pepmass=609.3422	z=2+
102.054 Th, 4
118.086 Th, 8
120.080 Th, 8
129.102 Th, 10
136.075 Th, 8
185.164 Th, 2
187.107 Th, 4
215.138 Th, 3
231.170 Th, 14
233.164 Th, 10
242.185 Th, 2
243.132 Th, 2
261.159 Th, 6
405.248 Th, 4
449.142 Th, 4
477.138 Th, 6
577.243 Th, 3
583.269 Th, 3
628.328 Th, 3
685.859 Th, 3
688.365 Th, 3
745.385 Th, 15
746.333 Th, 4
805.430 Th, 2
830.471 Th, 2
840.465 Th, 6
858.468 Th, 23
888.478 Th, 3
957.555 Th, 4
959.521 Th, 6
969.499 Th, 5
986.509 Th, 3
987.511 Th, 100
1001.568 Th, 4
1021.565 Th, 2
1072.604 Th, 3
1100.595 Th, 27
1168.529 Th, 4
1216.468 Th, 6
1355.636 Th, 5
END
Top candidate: KLYGPEGLELV
Match confidence: near certain
Lower-ranked matches: none close
Modifications: none
Elemental formula: C57H92N12O17
Monoisotopic mass: 1216.6703 Da
Backbone bonds with an ion: 7 of 10
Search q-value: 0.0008
Observed mass: 1216.670 Da
Peak identities:
102.054 → imm(E)
118.086 → y1+
136.075 → imm(Y)
215.138 → LE-CO internal
231.170 → y2+
242.185 → b2+
243.132 → LE internal
405.248 → b3+
688.365 → b6+
745.385 → b7+
830.471 → a8+
840.465 → b8-H2O+
858.468 → b8+
959.521 → a9+
969.499 → b9-H2O+
987.511 → b9+
1072.604 → a10+
1100.595 → b10+

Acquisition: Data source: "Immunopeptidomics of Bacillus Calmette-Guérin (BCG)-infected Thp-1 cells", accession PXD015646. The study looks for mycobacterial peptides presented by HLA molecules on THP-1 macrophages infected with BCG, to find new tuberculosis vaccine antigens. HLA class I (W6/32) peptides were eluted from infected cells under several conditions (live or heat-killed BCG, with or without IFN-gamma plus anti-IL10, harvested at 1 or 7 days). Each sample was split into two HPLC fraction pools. Sample details: organism: Homo sapiens infected with Mycobacterium bovis BCG; strain: THP-1; material: macrophage-like cells (PMA-differentiated); treatment: infection with BCG-GFP; extract: HLA class I-bound peptides (W6/32 immunoprecipitation); fraction: pooled odd HPLC fractions. These are peptides measured without any protease digest. Instrument used: Orbitrap Fusion Lumos.